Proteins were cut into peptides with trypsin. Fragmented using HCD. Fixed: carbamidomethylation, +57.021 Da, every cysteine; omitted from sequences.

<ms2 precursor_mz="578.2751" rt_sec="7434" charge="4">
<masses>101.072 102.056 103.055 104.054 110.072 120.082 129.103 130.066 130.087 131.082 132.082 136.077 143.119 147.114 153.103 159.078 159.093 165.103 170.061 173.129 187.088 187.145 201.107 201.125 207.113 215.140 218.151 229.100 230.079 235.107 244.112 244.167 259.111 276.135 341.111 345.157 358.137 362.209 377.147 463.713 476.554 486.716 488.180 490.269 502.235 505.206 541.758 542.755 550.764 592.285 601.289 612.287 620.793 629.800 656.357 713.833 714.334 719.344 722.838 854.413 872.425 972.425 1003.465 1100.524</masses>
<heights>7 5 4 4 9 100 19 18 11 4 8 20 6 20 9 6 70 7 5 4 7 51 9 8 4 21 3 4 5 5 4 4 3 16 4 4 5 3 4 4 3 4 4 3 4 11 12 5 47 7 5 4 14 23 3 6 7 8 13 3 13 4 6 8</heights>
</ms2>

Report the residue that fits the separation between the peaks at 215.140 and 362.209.
The gap amounts to 147.069; the matching residue is phenylalanine (F) at residue mass 147.068.

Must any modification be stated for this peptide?
No reportable modification.

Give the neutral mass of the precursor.
The expression (m/z − 1.00728) × 4 evaluates to 2309.071 Da.

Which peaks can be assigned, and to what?
* 147.114 = y1 +K
* 656.357 = y5
* 872.425 = y7 +SE
* 1003.465 = y8 +M
* 502.235 = y8++
* 1100.524 = y9 +P
* 550.764 = y9++
* 601.289 = y10++ +T
* 629.800 = y11++ +G
* 722.838 = y12++ +W
* 215.140 = b2 +TL
* 362.209 = b3 +F
* 490.269 = b4 +Q
* 719.344 = b6 +ND
* 129.103 = y1-H2O
* 130.087 = y1-NH3
* 854.413 = y7-H2O
* 541.758 = y9-H2O++
* 592.285 = y10-H2O++
* 620.793 = y11-H2O++
* 713.833 = y12-H2O++
* 187.145 = a2
* 131.082 = internal GT-CO
* 159.078 = internal GT
* 201.107 = internal PM-CO
* 229.100 = internal PM
* 230.079 = internal ND
* 276.135 = internal FQ
* 345.157 = internal WGT
* 358.137 = internal QND
* 377.147 = internal NDF
* 505.206 = internal FQND
* 101.072 = immonium Q
* 102.056 = immonium E
* 104.054 = immonium M
* 110.072 = immonium H
* 120.082 = immonium F
* 159.093 = immonium W
* 714.334 = y12-H2O++ isotope

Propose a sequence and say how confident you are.
TLFQNDFWGTPMSEERSHK, 99%